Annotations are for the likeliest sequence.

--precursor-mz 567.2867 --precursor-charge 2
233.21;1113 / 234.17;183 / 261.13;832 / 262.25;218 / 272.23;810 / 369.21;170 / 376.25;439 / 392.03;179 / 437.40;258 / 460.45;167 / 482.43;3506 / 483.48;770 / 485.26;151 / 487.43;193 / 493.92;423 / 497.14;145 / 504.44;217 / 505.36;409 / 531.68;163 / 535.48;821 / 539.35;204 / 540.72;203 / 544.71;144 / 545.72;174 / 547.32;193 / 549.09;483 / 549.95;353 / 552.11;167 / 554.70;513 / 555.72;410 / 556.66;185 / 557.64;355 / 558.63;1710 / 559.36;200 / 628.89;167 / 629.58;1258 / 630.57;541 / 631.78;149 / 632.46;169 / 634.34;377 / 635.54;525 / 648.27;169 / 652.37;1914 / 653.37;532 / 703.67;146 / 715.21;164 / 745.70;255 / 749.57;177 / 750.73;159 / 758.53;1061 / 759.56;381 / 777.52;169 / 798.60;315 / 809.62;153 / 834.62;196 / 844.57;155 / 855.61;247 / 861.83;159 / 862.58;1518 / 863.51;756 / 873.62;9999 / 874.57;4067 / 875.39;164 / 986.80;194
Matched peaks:
- 272.23: y2+ +PR
- 482.43: y4+ +PL
- 629.58: y5+ +M[+15.9949]
- 758.53: y6+ +E
- 873.62: y7+ +D
- 437.40: y7++
- 493.92: y8++ +I
- 261.13: b2+ +FI
- 376.25: b3+ +D
- 505.36: b4+ +E
- 652.37: b5+ +M[+15.9949]
- 862.58: b7+ +PL
- 855.61: y7-H2O+
- 634.34: b5-H2O+
- 233.21: a2+
- 558.63: parent-H2O++
- 483.48: y4+ iso1
- 630.57: y5+ iso1
- 653.37: b5+ iso1
- 759.56: y6+ iso1
- 863.51: b7+ iso1
- 874.57: y7+ iso1
Peptide: FIDEM[+15.9949]PLPR, very high, 99%
PTMs: oxidation on M5
Calculated mass: 1132.5587 Da
Precursor error: +0.1 ppm
Intensity explained: 77%
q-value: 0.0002
Taxon: Selaginella moellendorffii
Order not fixed by the main ion series: P6-L7, P8-R9

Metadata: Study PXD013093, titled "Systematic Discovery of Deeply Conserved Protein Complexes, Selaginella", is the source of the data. Species sampled: Selaginella moellendorffii. Experimental condition: run type: fraction series; material: green tissue; extract: native protein extract, size exclusion chromatography; fraction: SEC fraction 03. The enzyme used for digestion was trypsin. Spectrometer: Orbitrap Fusion Lumos. Fragment tolerance: 0.5 m/z.